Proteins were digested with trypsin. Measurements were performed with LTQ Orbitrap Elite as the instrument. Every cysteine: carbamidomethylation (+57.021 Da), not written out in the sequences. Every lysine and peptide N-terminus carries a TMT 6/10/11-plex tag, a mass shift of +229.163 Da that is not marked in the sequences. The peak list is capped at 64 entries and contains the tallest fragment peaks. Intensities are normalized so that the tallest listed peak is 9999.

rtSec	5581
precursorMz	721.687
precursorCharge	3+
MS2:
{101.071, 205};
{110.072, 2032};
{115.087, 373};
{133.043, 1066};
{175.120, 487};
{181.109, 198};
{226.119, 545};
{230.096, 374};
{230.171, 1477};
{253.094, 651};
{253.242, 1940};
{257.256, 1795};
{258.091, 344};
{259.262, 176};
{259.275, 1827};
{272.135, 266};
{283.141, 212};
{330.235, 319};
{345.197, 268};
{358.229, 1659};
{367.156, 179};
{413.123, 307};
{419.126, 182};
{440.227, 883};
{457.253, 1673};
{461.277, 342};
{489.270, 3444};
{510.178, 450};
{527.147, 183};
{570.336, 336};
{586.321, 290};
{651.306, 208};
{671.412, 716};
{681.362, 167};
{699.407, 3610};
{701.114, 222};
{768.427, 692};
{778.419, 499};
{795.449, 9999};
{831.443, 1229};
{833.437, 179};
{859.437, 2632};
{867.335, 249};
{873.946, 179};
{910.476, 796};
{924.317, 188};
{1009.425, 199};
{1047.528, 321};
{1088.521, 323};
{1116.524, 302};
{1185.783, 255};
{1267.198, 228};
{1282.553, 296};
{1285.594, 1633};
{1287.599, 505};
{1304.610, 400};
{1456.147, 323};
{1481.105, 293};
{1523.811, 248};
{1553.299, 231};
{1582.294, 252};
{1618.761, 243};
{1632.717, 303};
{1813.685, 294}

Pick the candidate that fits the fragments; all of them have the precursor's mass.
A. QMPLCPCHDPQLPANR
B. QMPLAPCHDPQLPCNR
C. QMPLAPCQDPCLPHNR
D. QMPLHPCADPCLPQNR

A: QMPLCPCHDPQLPANR.

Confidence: 0.99
Fragment ions: 795.449 = y7, 699.407 = b4, 489.270 = b2, 859.437 = b5, 110.072 = H immonium, 457.253 = y4, 358.229 = b1, 230.171 = cleaved tag, 831.443 = a5, 133.043 = C(cam) immonium, 440.227 = y4-NH3, 910.476 = y8, 671.412 = a4, 253.094 = int(HD), 226.119 = int(PQ), 1287.599 = y11-NH3, 778.419 = y7-NH3, 175.120 = y1, 510.178 = int(PCHD), 1304.610 = y11, 230.096 = int(CP-CO), 258.091 = int(CP), 461.277 = a2, 570.336 = y5, 1088.521 = a7, 1047.528 = y9, 330.235 = a1, 413.123 = int(CHD), 1116.524 = b7, 586.321 = b3, 272.135 = y2-NH3, 283.141 = int(PAN), 101.071 = Q immonium, 681.362 = y6-NH3